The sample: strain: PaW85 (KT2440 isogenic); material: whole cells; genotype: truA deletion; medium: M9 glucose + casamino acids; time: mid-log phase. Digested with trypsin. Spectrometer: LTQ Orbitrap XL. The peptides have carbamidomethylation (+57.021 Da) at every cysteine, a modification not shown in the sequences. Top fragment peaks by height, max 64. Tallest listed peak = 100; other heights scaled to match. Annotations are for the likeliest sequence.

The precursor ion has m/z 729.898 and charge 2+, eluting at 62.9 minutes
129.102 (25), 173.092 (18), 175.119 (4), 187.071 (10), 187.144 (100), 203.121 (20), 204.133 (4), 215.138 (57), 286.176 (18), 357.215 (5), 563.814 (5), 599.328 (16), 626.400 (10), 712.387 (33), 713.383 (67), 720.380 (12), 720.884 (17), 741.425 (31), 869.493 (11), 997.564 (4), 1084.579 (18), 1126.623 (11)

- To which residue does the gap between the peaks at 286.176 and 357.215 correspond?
  The interval measures 71.039 and matches alanine (A), residue mass 71.037.

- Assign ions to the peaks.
  * 187.14 = a2
* 215.14 = b2
* 741.43 = b7
* 173.09 = internal AT
* 286.18 = b3
* 1084.58 = y10-H2O
* 720.88 = p-H2O 2+
* 599.33 = b11 2+
* 1126.62 = b10
* 869.49 = b8
* 626.40 = b6
* 357.22 = b4
* 563.81 = b10 2+
* 997.56 = b9

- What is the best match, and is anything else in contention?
  - TLAAIRDQKEATAA (almost certain, 99%)

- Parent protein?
  Large ribosomal subunit protein uL10 (rplJ, Q88QP3), residues 153 to 166.